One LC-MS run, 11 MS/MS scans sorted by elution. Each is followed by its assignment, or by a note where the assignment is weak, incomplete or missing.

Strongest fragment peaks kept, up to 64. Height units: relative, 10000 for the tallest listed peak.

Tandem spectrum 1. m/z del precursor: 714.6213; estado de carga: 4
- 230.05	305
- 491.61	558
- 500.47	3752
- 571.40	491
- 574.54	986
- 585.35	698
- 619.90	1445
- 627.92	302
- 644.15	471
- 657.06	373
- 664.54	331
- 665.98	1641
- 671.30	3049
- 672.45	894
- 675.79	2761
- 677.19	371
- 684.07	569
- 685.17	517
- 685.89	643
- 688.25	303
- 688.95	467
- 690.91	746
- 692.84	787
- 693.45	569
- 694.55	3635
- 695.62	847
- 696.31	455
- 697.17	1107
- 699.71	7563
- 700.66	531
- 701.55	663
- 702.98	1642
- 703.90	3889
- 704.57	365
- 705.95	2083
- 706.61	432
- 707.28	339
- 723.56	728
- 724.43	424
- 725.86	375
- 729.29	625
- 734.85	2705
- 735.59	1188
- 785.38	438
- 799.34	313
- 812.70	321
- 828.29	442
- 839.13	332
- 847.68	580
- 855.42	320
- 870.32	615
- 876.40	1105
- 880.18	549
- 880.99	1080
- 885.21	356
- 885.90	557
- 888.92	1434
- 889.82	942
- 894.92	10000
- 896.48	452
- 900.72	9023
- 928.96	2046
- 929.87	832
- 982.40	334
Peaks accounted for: no ion series assigned
Putative IDs: no reliable match

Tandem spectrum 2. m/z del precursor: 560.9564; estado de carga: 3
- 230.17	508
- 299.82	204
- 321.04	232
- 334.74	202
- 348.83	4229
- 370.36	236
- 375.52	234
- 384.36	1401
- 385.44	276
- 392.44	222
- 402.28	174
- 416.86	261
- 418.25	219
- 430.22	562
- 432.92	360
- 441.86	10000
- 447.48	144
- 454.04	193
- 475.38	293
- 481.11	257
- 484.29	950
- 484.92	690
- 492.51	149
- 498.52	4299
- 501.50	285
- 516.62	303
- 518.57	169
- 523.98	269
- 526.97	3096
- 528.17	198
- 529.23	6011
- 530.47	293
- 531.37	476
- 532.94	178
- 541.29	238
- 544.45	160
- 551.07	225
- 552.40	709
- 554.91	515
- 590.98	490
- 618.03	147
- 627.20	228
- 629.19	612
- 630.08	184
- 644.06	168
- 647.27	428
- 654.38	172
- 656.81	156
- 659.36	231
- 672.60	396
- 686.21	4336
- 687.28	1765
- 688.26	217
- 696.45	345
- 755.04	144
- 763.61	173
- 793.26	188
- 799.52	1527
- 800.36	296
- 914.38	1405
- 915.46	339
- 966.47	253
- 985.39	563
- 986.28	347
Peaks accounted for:
ion	m/z
b(4)++	348.83
b(5)++	384.36
b(2)	430.22
b(6)++	441.86
y(9)-H2O++ or y(3)-NH3	484.29
b(7)++	498.52
b(8)++	526.97
a(3)	531.37
b(10)++	590.98
y(5)	629.19
y(5) iso1	630.08
y(6)	686.21
y(6) iso1	687.28
b(4)	696.45
y(7)	799.52
y(7) iso1	800.36
y(8)	914.38
y(8) iso1	915.46
y(9)	985.39
y(9) iso1	986.28
Putative IDs:
1. (tmt)-SLEHADLGAGYYR, 99%
Error: +0.2 ppm | Matched intensity: 68% | Termini: one end was not made by the enzyme | Residues the ladder does not order: S1-L2, E3-H4, A9-G10, Y11-R13

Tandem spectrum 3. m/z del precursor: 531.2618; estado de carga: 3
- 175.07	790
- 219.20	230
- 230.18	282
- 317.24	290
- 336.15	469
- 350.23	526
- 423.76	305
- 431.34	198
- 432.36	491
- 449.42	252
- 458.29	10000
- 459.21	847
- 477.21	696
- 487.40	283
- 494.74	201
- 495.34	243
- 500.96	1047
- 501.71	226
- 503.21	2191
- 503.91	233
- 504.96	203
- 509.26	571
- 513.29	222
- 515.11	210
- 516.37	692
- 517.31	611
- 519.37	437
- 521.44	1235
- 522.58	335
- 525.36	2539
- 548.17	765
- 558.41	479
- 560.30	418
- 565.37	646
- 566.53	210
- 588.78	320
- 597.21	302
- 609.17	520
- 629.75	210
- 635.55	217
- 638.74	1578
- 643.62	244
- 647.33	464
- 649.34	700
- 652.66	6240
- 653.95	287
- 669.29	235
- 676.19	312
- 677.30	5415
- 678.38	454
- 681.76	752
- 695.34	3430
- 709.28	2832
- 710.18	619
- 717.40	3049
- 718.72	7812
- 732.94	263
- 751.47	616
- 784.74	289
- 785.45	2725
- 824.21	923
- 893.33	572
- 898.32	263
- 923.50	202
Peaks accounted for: no ion series assigned
Putative IDs: none found

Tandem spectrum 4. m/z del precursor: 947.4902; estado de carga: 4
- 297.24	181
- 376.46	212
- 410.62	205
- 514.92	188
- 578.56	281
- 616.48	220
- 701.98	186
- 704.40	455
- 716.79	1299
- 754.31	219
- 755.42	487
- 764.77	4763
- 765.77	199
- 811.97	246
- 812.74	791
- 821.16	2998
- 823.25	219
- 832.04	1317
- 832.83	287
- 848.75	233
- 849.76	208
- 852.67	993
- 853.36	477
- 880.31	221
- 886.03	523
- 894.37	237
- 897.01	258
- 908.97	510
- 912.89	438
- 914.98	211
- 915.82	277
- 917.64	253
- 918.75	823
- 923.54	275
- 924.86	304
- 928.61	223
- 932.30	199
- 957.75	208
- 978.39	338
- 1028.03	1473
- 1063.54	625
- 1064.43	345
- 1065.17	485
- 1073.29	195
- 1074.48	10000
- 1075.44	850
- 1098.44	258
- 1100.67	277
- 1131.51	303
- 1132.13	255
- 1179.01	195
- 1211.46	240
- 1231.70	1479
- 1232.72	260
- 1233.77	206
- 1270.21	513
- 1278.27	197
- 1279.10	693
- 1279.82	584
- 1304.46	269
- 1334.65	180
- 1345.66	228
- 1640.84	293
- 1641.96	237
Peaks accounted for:
ion	m/z
y(1)	376.46
y(3)	578.56
b(5)	704.40
y(11)++ or b(13)++	764.77
y(12)++ or b(14)++	821.16
b(16)++	912.89
y(18)++ or b(20)++	1074.48
b(9)	1100.67
b(10) or y(9)-NH3	1231.70
Putative IDs:
1. (tmt)-TGTSQPNGQMPQAIPSAGPPLQEAQTQIETTK(tmt) with a sodium ion in place of a proton (+21.982 Da) (unlocalised), 40%
2. none of these, 60%

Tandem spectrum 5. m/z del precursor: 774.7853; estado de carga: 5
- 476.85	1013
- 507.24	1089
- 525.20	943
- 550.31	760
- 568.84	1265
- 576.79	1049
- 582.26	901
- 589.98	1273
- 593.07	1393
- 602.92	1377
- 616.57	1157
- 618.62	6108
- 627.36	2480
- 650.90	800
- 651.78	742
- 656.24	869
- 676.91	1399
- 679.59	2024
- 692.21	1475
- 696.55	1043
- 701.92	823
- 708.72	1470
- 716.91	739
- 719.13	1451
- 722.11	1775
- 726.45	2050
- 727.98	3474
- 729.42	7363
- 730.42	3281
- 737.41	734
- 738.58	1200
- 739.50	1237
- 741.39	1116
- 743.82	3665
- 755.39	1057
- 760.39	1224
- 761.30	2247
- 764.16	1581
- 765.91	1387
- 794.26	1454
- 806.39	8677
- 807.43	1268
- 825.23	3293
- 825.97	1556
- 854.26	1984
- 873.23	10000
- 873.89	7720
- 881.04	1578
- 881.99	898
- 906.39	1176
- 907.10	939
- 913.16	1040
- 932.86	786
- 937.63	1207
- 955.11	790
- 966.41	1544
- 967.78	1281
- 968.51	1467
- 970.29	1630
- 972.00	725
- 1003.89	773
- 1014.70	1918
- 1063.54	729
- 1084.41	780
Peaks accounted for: no ion series assigned
Putative IDs: not identified

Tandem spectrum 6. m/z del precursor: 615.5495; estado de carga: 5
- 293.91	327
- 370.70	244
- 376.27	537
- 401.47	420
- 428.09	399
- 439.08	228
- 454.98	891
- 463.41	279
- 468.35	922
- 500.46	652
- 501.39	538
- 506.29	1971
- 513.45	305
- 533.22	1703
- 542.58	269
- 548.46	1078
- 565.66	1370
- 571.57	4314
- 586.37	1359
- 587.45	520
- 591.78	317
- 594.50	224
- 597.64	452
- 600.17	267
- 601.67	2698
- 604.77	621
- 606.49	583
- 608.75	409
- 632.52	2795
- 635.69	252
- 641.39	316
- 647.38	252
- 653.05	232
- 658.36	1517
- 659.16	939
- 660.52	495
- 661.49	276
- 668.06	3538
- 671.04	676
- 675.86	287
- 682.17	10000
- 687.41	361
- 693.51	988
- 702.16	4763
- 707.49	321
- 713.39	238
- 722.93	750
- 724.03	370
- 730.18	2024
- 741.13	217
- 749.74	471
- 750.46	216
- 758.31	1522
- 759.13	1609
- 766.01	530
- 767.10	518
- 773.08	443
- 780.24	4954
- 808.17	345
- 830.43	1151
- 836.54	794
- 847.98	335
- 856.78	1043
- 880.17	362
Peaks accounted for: no ion series assigned
Putative IDs: not identified

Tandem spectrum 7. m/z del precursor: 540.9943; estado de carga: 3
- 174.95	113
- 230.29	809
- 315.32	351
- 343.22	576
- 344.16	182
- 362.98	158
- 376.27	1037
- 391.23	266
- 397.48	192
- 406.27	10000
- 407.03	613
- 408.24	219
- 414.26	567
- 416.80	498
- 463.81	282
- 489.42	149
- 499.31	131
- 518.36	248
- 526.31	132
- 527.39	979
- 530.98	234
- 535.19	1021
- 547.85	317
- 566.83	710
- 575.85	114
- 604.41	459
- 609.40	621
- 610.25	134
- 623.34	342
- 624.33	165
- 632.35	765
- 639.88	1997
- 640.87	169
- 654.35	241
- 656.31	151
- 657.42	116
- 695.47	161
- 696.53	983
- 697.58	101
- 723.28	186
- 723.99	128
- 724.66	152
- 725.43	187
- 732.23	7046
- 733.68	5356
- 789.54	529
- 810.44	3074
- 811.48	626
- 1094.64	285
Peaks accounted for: no ion series assigned
Putative IDs: unknown

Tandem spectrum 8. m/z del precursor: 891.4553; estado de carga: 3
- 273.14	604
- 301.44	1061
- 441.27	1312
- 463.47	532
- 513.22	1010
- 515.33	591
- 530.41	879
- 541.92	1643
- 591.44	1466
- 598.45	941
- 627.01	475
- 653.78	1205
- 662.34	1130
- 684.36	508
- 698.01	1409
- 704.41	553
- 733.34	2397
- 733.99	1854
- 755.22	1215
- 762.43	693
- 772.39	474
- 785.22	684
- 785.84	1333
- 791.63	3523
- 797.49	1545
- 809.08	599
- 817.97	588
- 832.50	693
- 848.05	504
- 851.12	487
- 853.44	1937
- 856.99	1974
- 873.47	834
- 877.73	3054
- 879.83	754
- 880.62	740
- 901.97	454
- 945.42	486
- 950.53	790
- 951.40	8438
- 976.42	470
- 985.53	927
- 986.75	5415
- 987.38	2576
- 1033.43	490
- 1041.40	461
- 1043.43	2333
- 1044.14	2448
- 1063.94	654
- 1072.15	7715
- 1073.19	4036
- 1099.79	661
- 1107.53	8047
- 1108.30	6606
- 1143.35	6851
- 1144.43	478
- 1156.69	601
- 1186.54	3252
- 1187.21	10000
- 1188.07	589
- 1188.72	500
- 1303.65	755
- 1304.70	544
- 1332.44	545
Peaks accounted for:
ion	m/z
a(2)	273.14
b(4)-H2O	441.27
y(2)	463.47
b(5)-NH3	513.22
b(5)	530.41
y(7)++	541.92
y(3)	591.44
y(8)++	598.45
y(9)++	662.34
b(7)-NH3	684.36
y(10)++	698.01
y(4)	704.41
y(11)++	733.34
b(8)-NH3	755.22
b(8)	772.39
y(20)+++	791.63
y(12)++	797.49
y(5)	832.50
y(21)+++	853.44
y(13)++	877.73
y(6)	945.42
y(14)++	951.40
y(15)++	986.75
y(16)++	1043.43
y(17)++	1072.15
y(18)++	1107.53
y(19)++	1143.35
y(20)++	1186.54
Putative IDs:
1. NWSAAGNAFC(cam)QAAQLHLQLQSK(tmt), 99%
Error: -1.9 ppm | Matched intensity: 59% | Residues the ladder does not order: S21-K22

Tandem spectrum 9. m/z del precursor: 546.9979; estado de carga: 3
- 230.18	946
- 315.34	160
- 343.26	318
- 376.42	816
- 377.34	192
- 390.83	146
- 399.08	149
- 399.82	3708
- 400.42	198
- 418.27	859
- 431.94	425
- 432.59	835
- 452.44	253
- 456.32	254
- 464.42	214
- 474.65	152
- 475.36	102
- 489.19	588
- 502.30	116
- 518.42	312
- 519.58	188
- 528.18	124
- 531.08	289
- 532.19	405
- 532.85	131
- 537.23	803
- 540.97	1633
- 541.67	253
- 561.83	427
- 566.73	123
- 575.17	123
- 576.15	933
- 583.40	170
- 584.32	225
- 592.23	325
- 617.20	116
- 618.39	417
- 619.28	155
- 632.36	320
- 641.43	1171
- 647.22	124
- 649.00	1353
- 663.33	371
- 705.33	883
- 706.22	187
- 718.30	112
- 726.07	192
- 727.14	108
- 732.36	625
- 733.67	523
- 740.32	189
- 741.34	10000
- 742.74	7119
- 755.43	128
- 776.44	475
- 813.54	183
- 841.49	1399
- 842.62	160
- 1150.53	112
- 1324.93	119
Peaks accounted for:
ion	m/z
b(1)	343.26
y(1)	376.42
y(1) iso1	377.34
b(5)++	432.59
b(2)	456.32
y(6)++	464.42
y(2)	489.19
b(7)++	532.19
parent-H2O+++	540.97
y(3) or b(8)++	576.15
b(3)	584.32
y(8)++	592.23
b(9)++	632.36
y(9)++	649.00
y(4)	663.33
y(5)	776.44
Putative IDs:
1. (tmt)-LIQQELSSLK(tmt) with a sodium ion in place of a proton (+21.982 Da); the site is not settled, 40%
2. none of these, 60%

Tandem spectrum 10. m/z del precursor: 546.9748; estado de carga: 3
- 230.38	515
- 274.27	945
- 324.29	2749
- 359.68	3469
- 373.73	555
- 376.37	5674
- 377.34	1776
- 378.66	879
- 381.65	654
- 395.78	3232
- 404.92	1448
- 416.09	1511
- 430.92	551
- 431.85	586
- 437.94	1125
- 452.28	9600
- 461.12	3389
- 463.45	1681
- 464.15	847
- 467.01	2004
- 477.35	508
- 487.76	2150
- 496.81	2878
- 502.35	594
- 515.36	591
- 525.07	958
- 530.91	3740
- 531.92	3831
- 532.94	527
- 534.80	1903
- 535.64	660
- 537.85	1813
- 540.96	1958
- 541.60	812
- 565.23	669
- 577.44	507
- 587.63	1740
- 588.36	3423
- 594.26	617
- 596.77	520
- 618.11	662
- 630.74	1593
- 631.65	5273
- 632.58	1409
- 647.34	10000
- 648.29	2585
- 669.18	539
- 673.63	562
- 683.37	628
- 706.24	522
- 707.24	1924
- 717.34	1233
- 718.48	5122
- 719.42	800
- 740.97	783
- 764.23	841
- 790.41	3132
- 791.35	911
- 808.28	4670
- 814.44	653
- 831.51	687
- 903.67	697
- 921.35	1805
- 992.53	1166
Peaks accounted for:
ion	m/z
y(4)++	324.29
y(5)++	359.68
y(1)	376.37
b(6)-H2O++	395.78
b(6)++	404.92
y(6)++ or b(2)-H2O	416.09
b(7)-H2O++	452.28
b(7)++	461.12
y(7)++	467.01
b(8)-H2O++	487.76
b(8)++	496.81
y(8)++	502.35
y(9)++	537.85
parent-H2O+++	540.96
b(3)	565.23
y(10)-H2O++	594.26
y(11)++	631.65
y(4)	647.34
y(4) iso1	648.29
b(5)	707.24
y(5)	718.48
y(5) iso1	719.42
b(6)	808.28
y(6)-NH3	814.44
y(6)	831.51
b(7)	921.35
b(8)	992.53
Putative IDs:
1. (tmt)-FGMAATLAGT(-h2o)MK(tmt), 85%
2. none of these, 15%
Error: -0.8 ppm | Matched intensity: 64% | Species: Mus musculus | Residues the ladder does not order: G2-M3, G9-M11

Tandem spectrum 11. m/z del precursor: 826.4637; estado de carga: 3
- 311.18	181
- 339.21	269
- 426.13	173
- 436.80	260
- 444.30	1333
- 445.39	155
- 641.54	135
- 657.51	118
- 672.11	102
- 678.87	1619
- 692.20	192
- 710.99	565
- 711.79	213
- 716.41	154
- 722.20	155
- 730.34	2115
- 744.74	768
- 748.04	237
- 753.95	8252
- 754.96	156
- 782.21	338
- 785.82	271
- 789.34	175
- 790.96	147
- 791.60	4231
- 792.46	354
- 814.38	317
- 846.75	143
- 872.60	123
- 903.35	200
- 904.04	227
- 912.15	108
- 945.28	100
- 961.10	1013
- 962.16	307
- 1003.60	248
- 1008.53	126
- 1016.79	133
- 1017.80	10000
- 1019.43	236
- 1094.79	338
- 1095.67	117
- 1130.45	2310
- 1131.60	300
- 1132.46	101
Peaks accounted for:
ion	m/z
b(4)++	436.80
y(5)	444.30
y(5) iso1	445.39
b(16)+++	678.87
b(18)+++	730.34
b(19)+++	753.95
b(20)+++	791.60
b(15)++	961.10
b(16)++	1017.80
y(10)-H2O	1019.43
b(19)++	1130.45
Putative IDs:
1. (tmt)-K(tmt)VADALANAAGHLDDLPGALS, 90%
Error: +0.1 ppm | Matched intensity: 81% | Termini: one end was not made by the enzyme | Residues the ladder does not order: K1-D4, A5-D15, P17-G18

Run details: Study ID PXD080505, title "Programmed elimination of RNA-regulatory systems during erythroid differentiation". The study covers Homo sapiens and Mus musculus. The study asks how the CTLH (GID) ubiquitin ligase complex, directed by YPEL5, eliminates RNA-regulatory proteins during late erythropoiesis. These runs are the 12 basic reversed-phase fractions of one TMT-multiplexed proteomics experiment on sorted blood reticulocytes, apparently comparing mice deficient in UBE2H or MAEA (CTLH pathway components) with controls. Sorted reticulocytes lysed in urea, reduced/alkylated, chloroform-methanol precipitated, Trypsin/LysC digested, TMT labeled, pooled, basic pH reversed-phase fractionated (12 fractions), nanoLC on Accucore C18, Orbitrap Lumos/Ascend with FAIMS in SPS-MS3 mode. Sample conditions: material: sorted blood reticulocytes; method: TMT multiplexed, SPS-MS3 with FAIMS; fraction: BPRP fraction 01. Proteins were digested with trypsin. MS2 fragmentation method: CID. MS2 resolution: low (0.5 m/z tolerance).